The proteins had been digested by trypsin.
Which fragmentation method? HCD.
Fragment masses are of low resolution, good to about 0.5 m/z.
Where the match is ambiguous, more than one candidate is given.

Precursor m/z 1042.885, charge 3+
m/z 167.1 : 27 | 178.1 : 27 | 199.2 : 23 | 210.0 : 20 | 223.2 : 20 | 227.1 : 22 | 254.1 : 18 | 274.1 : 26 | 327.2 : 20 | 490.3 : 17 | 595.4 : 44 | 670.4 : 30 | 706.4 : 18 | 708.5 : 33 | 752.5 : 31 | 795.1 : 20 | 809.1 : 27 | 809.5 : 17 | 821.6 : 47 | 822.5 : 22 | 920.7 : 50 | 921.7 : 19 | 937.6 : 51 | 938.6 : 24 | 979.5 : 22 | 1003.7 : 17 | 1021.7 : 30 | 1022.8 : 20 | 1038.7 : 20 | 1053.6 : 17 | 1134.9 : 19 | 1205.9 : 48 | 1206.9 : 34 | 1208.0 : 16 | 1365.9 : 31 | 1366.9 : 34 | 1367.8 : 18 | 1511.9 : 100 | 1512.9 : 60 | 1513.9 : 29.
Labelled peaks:
- 199.2: a2
- 227.1: b2
- 490.3: b4-18
- 595.4: b5
- 670.4: y6
- 708.5: b6
- 821.6: b7
- 920.7: b8
- 921.7: b8 isotope
- 937.6: y9
- 938.6: y9 isotope
- 1003.7: b9-18
- 1021.7: b9
- 1022.8: b9 isotope
- 1038.7: y10
- 1053.6: y19^2
- 1134.9: b10
- 1205.9: b11
- 1206.9: b11 isotope
- 1365.9: b12
- 1511.9: y14
- 1512.9: y14 isotope
Sequences that fit:
- LLSH(cam)SLLVTLAC(cam)HLPNDFTPAVHASLDK, very low, 30%
- (cam)-LLSHSLLVTLAC(cam)HLPNDFTPAVHASLDK, very low, 10%
- another sequence or form, low, 60%